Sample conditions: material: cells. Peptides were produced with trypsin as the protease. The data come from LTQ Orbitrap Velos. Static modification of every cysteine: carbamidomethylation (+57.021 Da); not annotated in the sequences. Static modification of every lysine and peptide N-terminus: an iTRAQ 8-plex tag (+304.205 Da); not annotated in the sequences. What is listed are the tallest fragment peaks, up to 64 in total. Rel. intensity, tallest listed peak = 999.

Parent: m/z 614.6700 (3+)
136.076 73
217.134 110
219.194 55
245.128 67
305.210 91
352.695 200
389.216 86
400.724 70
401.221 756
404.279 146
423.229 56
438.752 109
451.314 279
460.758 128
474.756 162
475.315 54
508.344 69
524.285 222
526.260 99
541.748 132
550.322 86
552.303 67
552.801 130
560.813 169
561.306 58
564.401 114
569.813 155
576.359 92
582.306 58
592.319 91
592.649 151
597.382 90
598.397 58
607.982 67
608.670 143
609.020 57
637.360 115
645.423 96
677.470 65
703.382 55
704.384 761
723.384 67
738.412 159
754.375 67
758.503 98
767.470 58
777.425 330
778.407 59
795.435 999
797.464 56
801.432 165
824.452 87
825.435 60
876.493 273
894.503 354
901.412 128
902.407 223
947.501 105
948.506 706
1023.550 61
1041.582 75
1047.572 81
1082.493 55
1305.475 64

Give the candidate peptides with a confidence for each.
VANDPFVGTLTFTR 99%

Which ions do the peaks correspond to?
795.435 (y7), 704.384 (b4), 948.506 (b6), 894.503 (y8), 777.425 (y7-H2O), 876.493 (y8-H2O), 524.285 (y4), 560.813 (y10-H2O^2), 801.432 (b5), 738.412 (y6), 569.813 (y10^2), 404.279 (b1), 608.670 (p-H2O^3), 637.360 (y5), 217.134 (internal PF-CO), 438.752 (y8-H2O^2), 305.210 (cleaved tag), 389.216 (y7-H2O^2), 1047.572 (b7), 1041.582 (y9), 245.128 (internal PF), 1023.550 (y9-H2O), 778.407 (y7-NH3), 561.306 (y10-NH3^2), 423.229 (y3), 475.315 (b2)

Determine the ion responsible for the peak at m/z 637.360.
The ion observed at m/z 637.360 is y5. It represents the last 5 residues (LTFTR), charge 1+.

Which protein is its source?
Elongation factor G, mitochondrial (PHATRDRAFT_11189, B7FVU7), residues 344 to 357.

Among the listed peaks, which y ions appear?
y3, y4, y5, y6, y7, y8, y9 and y10.

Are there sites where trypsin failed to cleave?
Zero missed sites.